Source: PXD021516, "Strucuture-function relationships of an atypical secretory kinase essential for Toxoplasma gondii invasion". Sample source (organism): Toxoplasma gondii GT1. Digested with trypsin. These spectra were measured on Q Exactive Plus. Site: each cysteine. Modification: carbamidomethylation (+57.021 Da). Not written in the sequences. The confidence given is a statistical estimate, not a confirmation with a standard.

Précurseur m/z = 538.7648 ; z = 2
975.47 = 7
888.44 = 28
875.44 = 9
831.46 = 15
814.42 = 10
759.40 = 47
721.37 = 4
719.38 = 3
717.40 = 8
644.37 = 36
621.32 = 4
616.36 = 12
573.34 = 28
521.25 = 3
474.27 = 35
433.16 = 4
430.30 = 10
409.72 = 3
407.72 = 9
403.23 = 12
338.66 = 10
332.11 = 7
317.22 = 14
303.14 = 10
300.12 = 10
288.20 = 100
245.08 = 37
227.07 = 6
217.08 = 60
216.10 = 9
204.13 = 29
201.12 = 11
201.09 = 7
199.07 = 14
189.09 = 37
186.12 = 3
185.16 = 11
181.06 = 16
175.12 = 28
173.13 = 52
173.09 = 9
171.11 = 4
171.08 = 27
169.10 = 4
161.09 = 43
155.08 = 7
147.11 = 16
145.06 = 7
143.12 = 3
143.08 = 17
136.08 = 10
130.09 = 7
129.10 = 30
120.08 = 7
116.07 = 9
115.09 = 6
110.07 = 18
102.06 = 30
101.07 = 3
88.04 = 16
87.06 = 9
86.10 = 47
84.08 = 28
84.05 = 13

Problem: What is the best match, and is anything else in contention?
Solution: TSEDAVADLR
Estimated confidence: firm, 99%

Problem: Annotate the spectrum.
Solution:
288.20: y2
217.08: int SE
86.10: Imm-L/I
759.40: y7
161.09: a2
189.09: b2
245.08: int ED
644.37: y6
474.27: y4
102.06: Imm-E
888.44: y8
573.34: y5
175.12: y1
171.08: b2-H2O
88.04: Imm-D
199.07: int SE-H2O
84.05: Imm-E-H2O
403.23: y3
300.12: b3-H2O
975.47: y9
332.11: int SED
227.07: int ED-H2O
171.11: int AV
433.16: b4
143.12: int AV-CO